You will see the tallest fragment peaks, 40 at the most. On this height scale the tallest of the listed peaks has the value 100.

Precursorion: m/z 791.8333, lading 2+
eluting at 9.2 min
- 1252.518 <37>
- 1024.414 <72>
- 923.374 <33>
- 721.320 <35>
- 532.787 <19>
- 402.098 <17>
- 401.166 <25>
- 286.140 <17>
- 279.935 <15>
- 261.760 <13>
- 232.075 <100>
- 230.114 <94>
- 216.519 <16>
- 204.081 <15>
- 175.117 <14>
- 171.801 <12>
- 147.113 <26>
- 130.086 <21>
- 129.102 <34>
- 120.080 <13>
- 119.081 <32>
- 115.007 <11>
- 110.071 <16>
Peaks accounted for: {"Imm-H": 110.071, "y1": 175.117, "a2": 204.081, "b2": 232.075, "y5": 721.320, "y7": 923.374, "y8": 1024.414, "y10": 1252.518}
Putative peptide: AC(cam)VDLTSDYMHDR
Probability correct: 0.99
PTMs: carbamidomethylation on C2
Formula: C64H99N19O24S2
Bond coverage: 6 of 12

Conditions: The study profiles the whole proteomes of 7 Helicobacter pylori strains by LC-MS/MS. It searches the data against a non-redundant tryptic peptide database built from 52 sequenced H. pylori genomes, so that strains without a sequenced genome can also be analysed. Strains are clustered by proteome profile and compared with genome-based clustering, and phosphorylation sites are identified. Conditions of this sample: organism: Helicobacter pylori. Digestion protease: trypsin.